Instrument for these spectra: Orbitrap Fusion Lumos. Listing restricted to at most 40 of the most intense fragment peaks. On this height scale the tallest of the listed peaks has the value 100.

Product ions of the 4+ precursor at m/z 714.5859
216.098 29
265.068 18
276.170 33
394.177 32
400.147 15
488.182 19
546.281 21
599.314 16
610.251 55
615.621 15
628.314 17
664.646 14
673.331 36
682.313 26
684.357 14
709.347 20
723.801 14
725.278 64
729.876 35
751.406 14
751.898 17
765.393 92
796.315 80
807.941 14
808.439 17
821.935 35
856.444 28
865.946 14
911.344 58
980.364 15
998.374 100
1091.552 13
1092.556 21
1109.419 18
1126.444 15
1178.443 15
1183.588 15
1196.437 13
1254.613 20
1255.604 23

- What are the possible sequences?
  KFPAGDYKFQYIAISQSDADSESC(+57.02)K
Probability: 0.99

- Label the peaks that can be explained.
  998.374 = y9; 765.393 = b13^2; 796.315 = y7; 725.278 = y6; 911.344 = y8; 610.251 = y5; 673.331 = b11^2; 729.876 = b12^2; 821.935 = b14^2; 276.170 = b2; 394.177 = y3; 216.098 = int(SQ); 856.444 = b15-H2O^2; 980.364 = y9-H2O; 1196.437 = y11-NH3

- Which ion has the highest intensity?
  The peak at m/z 998.374 is the ion y9, which here means the last 9 residues (SDADSESCK), charge 1+.

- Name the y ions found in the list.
  y3, y5, y6, y7, y8 and y9.

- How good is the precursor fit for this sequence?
  The calculated m/z is 714.5853, so the error is +0.9 ppm.

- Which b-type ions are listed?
  b2, b11, b12, b13 and b14.